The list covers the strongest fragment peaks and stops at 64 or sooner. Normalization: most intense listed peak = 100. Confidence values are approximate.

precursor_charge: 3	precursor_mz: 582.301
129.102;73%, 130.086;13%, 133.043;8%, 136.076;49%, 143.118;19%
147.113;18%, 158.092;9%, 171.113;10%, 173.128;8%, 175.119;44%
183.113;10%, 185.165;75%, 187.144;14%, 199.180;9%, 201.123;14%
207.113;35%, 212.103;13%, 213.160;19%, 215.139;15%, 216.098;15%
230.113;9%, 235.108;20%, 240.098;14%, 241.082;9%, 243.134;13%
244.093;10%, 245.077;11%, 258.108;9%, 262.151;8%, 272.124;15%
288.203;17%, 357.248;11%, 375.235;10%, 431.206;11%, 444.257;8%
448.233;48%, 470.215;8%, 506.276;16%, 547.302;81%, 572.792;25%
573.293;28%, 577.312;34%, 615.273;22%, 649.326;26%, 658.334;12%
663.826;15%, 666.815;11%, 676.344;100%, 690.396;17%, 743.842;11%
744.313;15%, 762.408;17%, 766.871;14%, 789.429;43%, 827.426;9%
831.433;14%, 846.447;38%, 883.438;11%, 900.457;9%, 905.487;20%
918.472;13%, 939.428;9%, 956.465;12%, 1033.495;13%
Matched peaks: 133.043 [imm(C(cam))], 158.092 [y1-NH3], 175.119 [y1], 185.165 [a2], 213.160 [b2], 215.139 [internal EL-CO], 216.098 [internal NE-CO], 230.113 [internal EQ-CO], 240.098 [internal EQ-H2O], 243.134 [internal EL], 244.093 [internal NE], 245.077 [internal DE], 258.108 [internal EQ], 288.203 [y2], 431.206 [y3-NH3], 448.233 [y3], 547.302 [y4], 658.334 [y5-H2O], 676.344 [y5], 766.871 [y12^2], 789.429 [y6], 827.426 [b7], 900.457 [y7-H2O], 918.472 [y7], 956.465 [b8], 1033.495 [y8]
Possible identities:
  LVKNEQDELEVC[+57.0215]LR [0.99]
Theoretical neutral mass: 1743.8825 Da
Intensity explained: 47%
Backbone bonds with an ion: 9 of 13
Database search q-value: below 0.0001
Protein's organism: Aliivibrio salmonicida
Observed mass: 1743.881 Da
Residues the ladder does not order: L1-V2, K3-Q6

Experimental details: Sample species: Aliivibrio salmonicida LFI1238. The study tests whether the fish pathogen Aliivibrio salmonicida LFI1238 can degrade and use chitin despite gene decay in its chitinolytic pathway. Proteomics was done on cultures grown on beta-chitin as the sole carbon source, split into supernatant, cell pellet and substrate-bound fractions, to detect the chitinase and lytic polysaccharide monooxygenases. Recorded for this sample: strain: LFI1238; medium: minimal medium with 1% beta-chitin as sole carbon source; time: mid-exponential phase. The protease used was trypsin. MS/MS on Q Exactive, fragmentation by HCD.